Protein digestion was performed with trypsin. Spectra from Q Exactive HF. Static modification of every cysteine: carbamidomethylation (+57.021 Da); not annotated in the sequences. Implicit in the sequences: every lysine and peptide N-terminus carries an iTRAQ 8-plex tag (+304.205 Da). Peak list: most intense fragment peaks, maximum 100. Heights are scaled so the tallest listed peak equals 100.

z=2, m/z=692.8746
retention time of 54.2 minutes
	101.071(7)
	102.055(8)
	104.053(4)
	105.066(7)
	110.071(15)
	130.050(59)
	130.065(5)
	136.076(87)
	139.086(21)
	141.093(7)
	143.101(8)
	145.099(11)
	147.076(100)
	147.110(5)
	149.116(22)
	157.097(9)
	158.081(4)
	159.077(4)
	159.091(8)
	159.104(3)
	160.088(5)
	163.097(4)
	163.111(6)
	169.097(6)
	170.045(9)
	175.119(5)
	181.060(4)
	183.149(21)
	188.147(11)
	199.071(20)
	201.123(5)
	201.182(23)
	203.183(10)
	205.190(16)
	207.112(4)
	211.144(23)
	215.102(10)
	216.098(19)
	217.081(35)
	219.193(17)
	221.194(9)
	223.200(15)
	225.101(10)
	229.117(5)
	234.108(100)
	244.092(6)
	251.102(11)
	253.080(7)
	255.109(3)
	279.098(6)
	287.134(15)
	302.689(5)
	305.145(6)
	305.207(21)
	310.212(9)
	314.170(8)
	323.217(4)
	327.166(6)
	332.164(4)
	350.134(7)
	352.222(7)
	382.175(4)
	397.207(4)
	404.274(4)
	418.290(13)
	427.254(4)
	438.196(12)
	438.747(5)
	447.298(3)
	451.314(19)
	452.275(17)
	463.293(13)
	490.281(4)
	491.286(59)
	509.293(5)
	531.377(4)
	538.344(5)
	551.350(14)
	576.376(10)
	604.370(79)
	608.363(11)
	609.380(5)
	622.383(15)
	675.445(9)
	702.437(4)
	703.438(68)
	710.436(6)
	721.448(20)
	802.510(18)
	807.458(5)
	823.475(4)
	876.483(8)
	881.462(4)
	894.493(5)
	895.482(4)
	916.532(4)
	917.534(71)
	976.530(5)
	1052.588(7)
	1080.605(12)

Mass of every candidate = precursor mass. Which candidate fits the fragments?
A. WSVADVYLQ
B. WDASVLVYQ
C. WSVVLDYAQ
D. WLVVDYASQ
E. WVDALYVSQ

Option D.

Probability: 99%
Marked peaks: y1 147.076; y2 234.108; Y immonium 136.076; b2 604.370; b5 917.534; b3 703.438; b1 491.286; y1-NH3 130.050; y2-NH3 217.081; y2-H2O 216.098; b4 802.510; y3-H2O 287.134; a1 463.293; b6 1080.605; internal DY-CO 251.102; a2 576.376; internal VD 215.102; a3 675.445; W immonium 159.091; internal VVD 314.170; Q immonium 101.071; internal DYA 350.134; internal DY 279.098; y3 305.145; internal LVVD 427.254; internal AS 159.077